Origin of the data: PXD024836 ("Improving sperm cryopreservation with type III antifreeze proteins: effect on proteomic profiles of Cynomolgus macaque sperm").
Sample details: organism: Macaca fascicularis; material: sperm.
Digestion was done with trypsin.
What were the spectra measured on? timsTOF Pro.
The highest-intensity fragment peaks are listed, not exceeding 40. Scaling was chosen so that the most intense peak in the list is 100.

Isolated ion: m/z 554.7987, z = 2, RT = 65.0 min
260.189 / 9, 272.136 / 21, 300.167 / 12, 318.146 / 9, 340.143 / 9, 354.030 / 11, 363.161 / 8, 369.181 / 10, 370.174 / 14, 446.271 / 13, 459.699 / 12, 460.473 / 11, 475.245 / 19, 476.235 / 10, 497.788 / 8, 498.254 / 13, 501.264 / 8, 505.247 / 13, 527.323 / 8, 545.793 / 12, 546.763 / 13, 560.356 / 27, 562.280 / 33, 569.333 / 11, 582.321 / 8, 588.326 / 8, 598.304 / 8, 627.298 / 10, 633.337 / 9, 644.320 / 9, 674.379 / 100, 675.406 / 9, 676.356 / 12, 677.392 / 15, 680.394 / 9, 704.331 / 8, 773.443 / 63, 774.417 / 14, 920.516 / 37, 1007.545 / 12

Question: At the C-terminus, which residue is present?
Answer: Lysine, written K.

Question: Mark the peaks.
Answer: 446.27 = y3 | 674.38 = y5 | 773.44 = y6 | 920.52 = y7 | 1007.55 = y8 | 318.15 = b3-H2O | 545.79 = precursor-H2O^2+

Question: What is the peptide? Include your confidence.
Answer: TSFVDLWLK
ID confidence: very high

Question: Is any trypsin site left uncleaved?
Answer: Missed sites: 0.